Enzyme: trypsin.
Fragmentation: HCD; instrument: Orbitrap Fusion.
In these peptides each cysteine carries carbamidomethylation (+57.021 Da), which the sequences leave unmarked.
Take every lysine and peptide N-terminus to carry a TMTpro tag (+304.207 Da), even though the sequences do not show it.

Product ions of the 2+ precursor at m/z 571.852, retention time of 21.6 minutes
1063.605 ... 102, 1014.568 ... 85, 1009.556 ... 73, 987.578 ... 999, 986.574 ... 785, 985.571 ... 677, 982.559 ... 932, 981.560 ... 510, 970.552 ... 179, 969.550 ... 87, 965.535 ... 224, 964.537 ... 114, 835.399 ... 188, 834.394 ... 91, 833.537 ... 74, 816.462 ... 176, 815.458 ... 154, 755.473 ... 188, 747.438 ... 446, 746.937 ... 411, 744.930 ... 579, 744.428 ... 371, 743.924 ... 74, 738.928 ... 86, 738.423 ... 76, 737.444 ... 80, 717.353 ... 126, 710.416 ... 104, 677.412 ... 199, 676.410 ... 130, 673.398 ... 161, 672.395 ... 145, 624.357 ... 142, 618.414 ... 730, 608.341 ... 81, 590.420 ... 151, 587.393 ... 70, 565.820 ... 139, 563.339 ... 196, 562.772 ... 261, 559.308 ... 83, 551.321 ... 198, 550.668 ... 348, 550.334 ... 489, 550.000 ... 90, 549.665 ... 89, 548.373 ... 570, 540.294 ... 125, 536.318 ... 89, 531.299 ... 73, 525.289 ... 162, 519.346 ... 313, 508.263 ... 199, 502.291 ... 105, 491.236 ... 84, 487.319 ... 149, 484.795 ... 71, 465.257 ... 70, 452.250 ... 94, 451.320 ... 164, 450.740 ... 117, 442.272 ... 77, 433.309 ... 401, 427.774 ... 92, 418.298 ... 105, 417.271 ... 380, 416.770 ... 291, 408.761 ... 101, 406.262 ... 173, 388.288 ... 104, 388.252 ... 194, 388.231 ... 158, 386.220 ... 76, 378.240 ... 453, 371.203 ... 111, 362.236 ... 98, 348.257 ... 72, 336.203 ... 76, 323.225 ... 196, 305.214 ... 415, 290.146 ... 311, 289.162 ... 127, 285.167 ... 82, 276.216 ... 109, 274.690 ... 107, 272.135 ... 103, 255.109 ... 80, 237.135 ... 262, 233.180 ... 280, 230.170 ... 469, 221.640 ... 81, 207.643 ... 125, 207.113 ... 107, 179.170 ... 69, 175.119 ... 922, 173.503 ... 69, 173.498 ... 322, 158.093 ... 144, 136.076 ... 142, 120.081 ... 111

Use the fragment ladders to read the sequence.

The neutral mass is 1141.689 Da for the 2+ precursor at m/z 571.852.

y series, C-terminal end first, starting from the mass of water plus a proton (19.018):
y1 175.119: +156.101 = R
y2 289.162: +114.043 = N
y3 388.231: +99.069 = V
y4 525.289: +137.058 = H
y5 624.357: +99.068 = V
y6 737.444: +113.087 = L/I
From the final y ion to the full peptide (MH+): 405.25 = T with the terminal +304.21

We read the b series from the N-terminus, starting from a proton (1.007):
b1 406.262: +405.255 = T with the terminal +304.21
b2 519.346: +113.084 = L/I
b3 618.414: +99.068 = V
b4 755.473: +137.059 = H
Gap between the last b ion and the whole peptide (MH+, less water): 369.21 = a stretch of undetermined residues

The matched sequence, TLVHVNR, has a theoretical mass of 1141.689 Da. Telling L from I takes more than these masses.

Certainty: 0.99
Marked peaks:
y1-NH3: 158.093
y1: 175.119
y2-NH3: 272.135
y2: 289.162
intact tag: 305.214
VHV internal: 336.203
y3-NH3: 371.203
b4^2+: 378.240
y3: 388.231
b1: 406.262
b5^2+: 427.774
b6^2+: 484.795
y4-NH3: 508.263
b2: 519.346
y4: 525.289
precursor-NH3^2+: 563.339
a3: 590.420
b3: 618.414
y5: 624.357
y6: 737.444
b4: 755.473